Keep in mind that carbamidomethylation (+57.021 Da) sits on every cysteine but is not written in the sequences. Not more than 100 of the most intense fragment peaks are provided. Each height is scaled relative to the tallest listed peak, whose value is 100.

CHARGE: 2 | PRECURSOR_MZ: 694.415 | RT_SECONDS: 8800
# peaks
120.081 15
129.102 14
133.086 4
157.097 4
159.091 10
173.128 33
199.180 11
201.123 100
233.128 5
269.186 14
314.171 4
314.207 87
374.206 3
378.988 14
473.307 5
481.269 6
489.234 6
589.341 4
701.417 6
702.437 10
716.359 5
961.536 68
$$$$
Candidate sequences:
- SLLIPYLDNLVK [90%]
Modifications: none; Elemental formula: C66H110N14O18; Calculated mass: 1386.8123 Da; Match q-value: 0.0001; Protein match: Importin-5 (IPO5, O00410); Protein positions: 476-487
Fragment assignments:
129.10 y1-H2O
173.13 a2
201.12 b2
314.21 b3
374.21 int(IPY)
473.31 y4
481.27 y8++
489.23 int(PYLD)
701.42 y6
716.36 int(PYLDNL)
961.54 y8

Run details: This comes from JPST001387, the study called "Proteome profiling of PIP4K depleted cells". Sample species: Homo sapiens. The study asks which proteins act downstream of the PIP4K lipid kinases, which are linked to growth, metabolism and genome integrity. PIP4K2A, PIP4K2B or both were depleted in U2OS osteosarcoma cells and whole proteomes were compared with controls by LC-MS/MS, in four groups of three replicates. Sample conditions: strain: U2OS; material: cells. Protein cleavage by trypsin. The experiment used Q Exactive as its mass spectrometer.